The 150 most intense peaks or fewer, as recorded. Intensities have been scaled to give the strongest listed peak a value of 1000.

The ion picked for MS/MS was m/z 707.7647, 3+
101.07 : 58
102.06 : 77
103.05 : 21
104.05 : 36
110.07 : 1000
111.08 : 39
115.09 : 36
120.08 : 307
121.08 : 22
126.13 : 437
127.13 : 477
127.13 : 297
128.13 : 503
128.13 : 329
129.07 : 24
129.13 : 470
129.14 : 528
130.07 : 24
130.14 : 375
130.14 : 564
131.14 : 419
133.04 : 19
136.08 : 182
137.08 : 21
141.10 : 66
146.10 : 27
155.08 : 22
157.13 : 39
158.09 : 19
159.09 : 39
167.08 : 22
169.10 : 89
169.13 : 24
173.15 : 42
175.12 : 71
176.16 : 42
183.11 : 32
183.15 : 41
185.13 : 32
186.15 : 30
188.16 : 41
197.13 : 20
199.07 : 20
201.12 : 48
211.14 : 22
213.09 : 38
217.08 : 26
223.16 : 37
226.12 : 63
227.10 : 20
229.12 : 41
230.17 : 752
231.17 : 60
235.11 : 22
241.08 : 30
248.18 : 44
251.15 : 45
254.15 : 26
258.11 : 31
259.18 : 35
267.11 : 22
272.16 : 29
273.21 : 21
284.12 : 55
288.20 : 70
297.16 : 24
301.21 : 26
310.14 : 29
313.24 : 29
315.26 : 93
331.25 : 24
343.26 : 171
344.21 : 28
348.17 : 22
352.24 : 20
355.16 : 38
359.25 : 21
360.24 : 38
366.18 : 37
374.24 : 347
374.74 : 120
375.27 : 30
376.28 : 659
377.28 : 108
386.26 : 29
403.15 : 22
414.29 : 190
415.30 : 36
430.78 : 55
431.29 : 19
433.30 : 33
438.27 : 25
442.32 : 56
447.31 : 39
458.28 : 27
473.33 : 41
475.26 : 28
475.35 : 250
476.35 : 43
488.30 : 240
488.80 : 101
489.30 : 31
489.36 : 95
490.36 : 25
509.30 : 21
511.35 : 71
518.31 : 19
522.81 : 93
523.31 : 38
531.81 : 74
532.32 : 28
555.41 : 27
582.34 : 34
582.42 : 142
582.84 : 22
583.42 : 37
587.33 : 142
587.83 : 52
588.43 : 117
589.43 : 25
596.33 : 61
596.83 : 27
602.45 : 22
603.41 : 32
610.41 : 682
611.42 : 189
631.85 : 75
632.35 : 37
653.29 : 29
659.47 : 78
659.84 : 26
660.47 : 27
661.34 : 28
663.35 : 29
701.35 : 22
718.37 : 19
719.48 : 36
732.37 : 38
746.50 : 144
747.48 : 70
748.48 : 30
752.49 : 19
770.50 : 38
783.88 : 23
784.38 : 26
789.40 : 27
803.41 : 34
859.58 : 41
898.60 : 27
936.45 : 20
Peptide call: (+229.16)-IAPVHIDSEAISALVK(+229.16)
Match confidence: 0.99
Modified residues: a TMT 6/10/11-plex tag on the N-terminus and a TMT 6/10/11-plex tag on K16
Molecular formula: C91[13C]8H167N21[15N]2O27
Theoretical neutral mass: 2120.2611 Da
Precursor error: +5.3 ppm
Intensity explained: 79%
Bonds covered: 15 of 15
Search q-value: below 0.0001
Source protein: Sister chromatid cohesion protein PDS5 homolog A (Pds5a, Q6A026)
Protein positions: 617-632
Precursor neutral mass: 2120.272 Da
Annotated peaks: imm(H) at 110.07, cleaved tag at 230.17, b4 at 610.41, y1 at 376.28, reporter at 130.14, reporter at 129.14, reporter at 128.13, reporter at 127.13, reporter at 129.13, reporter at 126.13, reporter at 131.14, reporter at 130.14, b5++ at 374.24, reporter at 128.13, reporter at 127.13, y2 at 475.35, b7++ at 488.30, b2 at 414.29, b4 M+1 at 611.42, b1 at 343.26, y5 at 746.50, a4 at 582.42, b9-H2O++ at 587.33, b5++ M+1 at 374.74, y3 at 588.43, y1 M+1 at 377.28, b7++ M+1 at 488.80, a1 at 315.26, b8-H2O++ at 522.81, internal-AP at 169.10, y4 at 659.47, imm(E) at 102.06, b10++ at 631.85, b8++ at 531.81, b3 at 511.35, internal-AP-CO at 141.10, b9++ at 596.33, cleaved tag M+1 at 231.17, b6++ at 430.78, b9-H2O++ M+1 at 587.83, internal-IS at 201.12, internal-HI at 251.15, y2 M+1 at 476.35, y6 at 859.58, internal-ID at 229.12, internal-AI-CO at 157.13, imm(H) M+1 at 111.08, b8-H2O++ M+1 at 523.31, b10++ M+1 at 632.35, internal-HI-CO at 223.16, a4 M+1 at 583.42, internal-HID at 366.18, b2 M+1 at 415.30, internal-AI at 185.13, internal-IS-H2O at 183.11, b7++ M+2 at 489.30, internal-AIS at 272.16, b8++ M+1 at 532.32, b9++ M+1 at 596.83, y4 M+1 at 660.47, internal-AIS-H2O at 254.15, internal-SE at 217.08, y3 M+1 at 589.43, internal-PV-CO at 169.13, internal-DSEA at 403.15, y1-NH3 at 359.25, internal-SE-H2O at 199.07, internal-PV at 197.13, b6++ M+1 at 431.29
Probable second peptide in the scan: (+229.16)-IVISQPQEVPAQLLK(+229.16) (3+, m/z 707.78): b2 at 442.32, y2 at 489.36, b3 at 555.41, y3 at 602.45, b5 at 770.50, y6 at 898.60

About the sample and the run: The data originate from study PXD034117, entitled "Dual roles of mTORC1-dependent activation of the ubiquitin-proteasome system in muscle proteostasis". The sample comes from Mus musculus. Conditions of this sample: material: skeletal muscle. Digested with trypsin. The experiment used Q Exactive HF as its mass spectrometer.